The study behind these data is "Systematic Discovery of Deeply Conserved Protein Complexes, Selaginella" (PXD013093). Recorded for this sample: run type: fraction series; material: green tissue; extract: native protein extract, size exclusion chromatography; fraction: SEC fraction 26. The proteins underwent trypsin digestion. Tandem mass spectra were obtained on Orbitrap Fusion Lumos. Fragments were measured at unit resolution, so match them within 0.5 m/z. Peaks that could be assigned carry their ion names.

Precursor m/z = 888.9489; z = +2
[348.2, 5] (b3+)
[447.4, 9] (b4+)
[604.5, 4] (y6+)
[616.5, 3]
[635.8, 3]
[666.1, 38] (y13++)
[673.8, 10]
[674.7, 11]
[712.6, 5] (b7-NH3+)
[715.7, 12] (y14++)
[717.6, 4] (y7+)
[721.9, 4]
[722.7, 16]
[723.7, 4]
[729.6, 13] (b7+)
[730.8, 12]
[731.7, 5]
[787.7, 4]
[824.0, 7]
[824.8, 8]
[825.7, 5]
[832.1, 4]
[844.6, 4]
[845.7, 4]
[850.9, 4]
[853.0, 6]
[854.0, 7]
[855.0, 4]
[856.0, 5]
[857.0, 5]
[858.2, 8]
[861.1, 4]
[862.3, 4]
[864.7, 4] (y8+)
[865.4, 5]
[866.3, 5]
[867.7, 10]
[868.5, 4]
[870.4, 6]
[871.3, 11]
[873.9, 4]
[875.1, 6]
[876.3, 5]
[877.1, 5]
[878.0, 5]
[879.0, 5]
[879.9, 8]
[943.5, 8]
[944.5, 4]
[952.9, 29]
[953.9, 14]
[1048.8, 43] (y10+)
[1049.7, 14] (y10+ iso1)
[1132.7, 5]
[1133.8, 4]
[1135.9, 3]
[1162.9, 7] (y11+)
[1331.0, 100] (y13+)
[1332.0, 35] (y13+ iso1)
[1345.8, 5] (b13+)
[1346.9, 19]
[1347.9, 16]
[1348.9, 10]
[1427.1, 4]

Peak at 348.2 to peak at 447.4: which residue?
Between the peaks lies a gap of 99.2, matching valine (V), for which the residue mass is 99.1.

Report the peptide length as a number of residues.
Residues: 17.

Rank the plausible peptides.
FAEVPANPSFIDGVASR
Assignment confidence: 99%
Close rivals: n/a

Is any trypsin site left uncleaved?
None.

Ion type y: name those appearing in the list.
y6, y7, y8, y10, y11, y13 and y14.